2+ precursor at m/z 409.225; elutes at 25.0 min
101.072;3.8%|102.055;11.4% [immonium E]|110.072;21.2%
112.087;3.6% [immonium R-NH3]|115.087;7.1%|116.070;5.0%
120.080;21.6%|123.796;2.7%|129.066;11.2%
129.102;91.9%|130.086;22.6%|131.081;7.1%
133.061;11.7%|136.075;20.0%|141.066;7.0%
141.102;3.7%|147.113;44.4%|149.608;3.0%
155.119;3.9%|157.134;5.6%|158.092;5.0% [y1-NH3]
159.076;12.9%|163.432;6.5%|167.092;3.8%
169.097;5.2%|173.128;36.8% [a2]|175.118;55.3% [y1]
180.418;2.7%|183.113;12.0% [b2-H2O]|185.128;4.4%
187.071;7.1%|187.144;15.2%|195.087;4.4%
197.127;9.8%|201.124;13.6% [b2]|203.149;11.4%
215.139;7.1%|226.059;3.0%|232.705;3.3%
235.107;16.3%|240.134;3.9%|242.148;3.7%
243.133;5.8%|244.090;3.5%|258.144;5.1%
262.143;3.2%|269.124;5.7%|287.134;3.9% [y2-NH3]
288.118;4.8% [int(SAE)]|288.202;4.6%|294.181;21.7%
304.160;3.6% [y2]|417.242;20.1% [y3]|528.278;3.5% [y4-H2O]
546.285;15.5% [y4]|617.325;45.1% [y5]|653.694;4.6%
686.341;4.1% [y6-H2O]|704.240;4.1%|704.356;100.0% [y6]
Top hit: ISAEIER, 0.98
Elemental formula: C34H60N10O13
Intensity explained: 42%
Neutral mass: 816.435 Da

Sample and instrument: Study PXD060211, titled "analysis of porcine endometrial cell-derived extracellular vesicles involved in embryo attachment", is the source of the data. The sample derives from Sus scrofa domesticus. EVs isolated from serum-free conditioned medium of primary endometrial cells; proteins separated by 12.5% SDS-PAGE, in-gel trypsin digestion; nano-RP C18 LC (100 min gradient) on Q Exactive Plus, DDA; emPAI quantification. Conditions of this sample: strain: primary endometrial cells; material: extracellular vesicles from cell culture medium; medium: DMEM without fetal bovine serum. The protein sample was treated with trypsin for digestion.